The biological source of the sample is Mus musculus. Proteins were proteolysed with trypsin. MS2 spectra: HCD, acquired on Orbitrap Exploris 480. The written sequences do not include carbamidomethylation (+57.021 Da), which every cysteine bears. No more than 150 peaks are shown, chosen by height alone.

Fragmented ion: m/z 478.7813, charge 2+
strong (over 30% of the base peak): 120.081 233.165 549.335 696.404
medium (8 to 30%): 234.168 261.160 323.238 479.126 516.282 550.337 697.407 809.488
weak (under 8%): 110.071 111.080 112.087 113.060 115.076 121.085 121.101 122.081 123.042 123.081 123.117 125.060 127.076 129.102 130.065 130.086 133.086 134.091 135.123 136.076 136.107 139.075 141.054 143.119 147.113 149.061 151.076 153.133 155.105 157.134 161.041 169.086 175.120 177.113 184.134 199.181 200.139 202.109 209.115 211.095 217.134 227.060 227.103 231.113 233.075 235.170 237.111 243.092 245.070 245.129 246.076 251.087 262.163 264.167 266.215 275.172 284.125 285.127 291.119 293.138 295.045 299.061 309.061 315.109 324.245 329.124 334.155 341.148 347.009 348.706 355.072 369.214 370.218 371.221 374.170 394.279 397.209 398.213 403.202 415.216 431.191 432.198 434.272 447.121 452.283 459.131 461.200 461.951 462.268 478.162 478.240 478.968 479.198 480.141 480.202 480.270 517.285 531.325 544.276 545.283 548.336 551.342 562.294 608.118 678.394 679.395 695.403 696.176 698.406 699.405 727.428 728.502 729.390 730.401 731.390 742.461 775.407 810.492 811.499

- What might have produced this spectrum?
  FLFPEGIK(+6)
Estimated probability: 99%

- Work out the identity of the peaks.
  120.08,imm(F)
233.17,a2
696.40,y6
549.34,y5
261.16,b2
697.41,y6 13C
550.34,y5 13C
323.24,y3
234.17,a2 13C
809.49,y7
121.09,imm(F) 13C
397.21,PEGI internal
284.13,PEG internal
678.39,y6-18
698.41,y6 13C2
153.13,y1
431.19,FPEG internal
551.34,y5 13C2
452.28,y4
227.10,PE internal
679.40,y6-18 13C
810.49,y7 13C
135.12,y1-18
245.13,FP internal
262.16,b2 13C
275.17,y5(2+)
348.71,y6(2+)
136.11,y1-17
434.27,y4-18
217.13,FP-28 internal
398.21,PEGI internal 13C
374.17,FPE internal
531.33,y5-18
699.41,y6 13C3
266.22,y2
432.20,FPEG internal 13C
285.13,PEG internal 13C
324.25,y3 13C
811.50,y7 13C2
235.17,a2 13C2

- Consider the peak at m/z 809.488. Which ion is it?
  The peak at m/z 809.488 belongs to y7, i.e. the last 7 residues (LFPEGIK), charge 1+.

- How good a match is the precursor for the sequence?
  theoretical_mz=478.7810; error=+0.6 ppm.

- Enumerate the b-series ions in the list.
  b2.